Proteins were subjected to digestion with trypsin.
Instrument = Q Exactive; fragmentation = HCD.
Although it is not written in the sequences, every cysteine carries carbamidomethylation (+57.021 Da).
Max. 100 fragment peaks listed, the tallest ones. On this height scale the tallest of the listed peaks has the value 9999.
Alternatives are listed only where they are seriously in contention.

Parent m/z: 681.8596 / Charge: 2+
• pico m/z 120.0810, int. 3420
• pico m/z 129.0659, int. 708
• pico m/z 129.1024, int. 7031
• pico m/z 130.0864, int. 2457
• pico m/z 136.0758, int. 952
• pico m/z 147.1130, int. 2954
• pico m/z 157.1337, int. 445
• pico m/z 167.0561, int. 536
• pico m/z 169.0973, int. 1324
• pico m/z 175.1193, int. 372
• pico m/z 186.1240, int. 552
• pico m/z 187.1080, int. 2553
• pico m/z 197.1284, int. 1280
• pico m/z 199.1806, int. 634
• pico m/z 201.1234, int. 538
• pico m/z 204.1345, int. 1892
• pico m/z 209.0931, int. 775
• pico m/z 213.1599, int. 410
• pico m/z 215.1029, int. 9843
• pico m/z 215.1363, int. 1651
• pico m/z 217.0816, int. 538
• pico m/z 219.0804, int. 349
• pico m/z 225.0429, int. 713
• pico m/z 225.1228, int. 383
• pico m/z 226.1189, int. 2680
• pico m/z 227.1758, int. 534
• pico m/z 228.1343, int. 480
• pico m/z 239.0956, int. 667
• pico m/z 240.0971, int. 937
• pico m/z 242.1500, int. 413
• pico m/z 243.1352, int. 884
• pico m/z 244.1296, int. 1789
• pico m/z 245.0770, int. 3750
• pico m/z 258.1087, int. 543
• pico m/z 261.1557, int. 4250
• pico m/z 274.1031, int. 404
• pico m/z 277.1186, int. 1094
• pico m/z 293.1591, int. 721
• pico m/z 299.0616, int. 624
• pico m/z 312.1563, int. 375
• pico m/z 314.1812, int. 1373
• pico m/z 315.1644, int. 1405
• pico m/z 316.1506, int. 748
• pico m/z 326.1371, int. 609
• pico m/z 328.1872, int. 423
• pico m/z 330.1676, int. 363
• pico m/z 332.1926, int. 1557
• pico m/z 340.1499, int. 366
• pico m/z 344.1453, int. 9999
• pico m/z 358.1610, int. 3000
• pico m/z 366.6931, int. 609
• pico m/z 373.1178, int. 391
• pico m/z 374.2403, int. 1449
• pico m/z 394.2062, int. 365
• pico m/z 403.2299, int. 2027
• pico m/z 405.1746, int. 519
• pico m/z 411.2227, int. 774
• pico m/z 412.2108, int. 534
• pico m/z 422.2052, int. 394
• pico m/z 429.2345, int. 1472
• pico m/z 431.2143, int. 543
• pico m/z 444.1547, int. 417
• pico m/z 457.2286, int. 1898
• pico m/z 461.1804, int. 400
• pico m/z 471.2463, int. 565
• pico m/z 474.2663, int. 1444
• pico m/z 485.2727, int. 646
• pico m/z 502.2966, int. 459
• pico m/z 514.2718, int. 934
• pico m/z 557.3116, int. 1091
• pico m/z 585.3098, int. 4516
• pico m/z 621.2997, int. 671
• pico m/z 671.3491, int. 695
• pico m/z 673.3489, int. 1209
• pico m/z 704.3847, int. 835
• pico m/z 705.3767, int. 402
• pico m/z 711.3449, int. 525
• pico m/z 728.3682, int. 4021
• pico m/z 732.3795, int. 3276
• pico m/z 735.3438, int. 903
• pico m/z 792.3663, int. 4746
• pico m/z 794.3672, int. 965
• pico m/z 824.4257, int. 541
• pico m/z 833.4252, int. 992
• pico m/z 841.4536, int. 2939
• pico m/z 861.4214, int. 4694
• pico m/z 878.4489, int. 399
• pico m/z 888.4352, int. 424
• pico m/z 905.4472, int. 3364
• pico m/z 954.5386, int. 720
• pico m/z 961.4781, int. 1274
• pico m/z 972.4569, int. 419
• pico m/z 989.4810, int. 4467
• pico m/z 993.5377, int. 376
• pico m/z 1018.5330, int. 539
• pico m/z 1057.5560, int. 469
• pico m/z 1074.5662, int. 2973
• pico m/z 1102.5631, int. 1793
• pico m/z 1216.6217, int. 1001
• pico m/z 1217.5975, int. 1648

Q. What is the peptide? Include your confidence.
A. RGGATAAFEQLNK [firm]

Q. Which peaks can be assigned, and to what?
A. y1+ +K 147.1130, y2+ +N 261.1557, y3+ +L 374.2403, y4+ +Q 502.2966, b6+ 514.2718, b7+ +A 585.3098, b7++ 293.1591, b8+ +F 732.3795, b8++ 366.6931, b9+ +E 861.4214, b9++ 431.2143, b10+ +Q 989.4810, b11+ +L 1102.5631, y1-H2O+ 129.1024, y1-NH3+ 130.0864, y2-NH3+ 244.1296, y4-NH3+ 485.2727, y10-H2O+ 1074.5662, b9-H2O++ 422.2052, b10-NH3+ 972.4569, a7+ 557.3116, a8+ 704.3847, a9+ 833.4252, p-NH3++ 673.3489, int. ATAA 315.1644, int. FEQ 405.1746, imm F 120.0810

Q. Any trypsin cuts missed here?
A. 1 (after R1).

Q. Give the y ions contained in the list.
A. y1, y2, y3 and y4.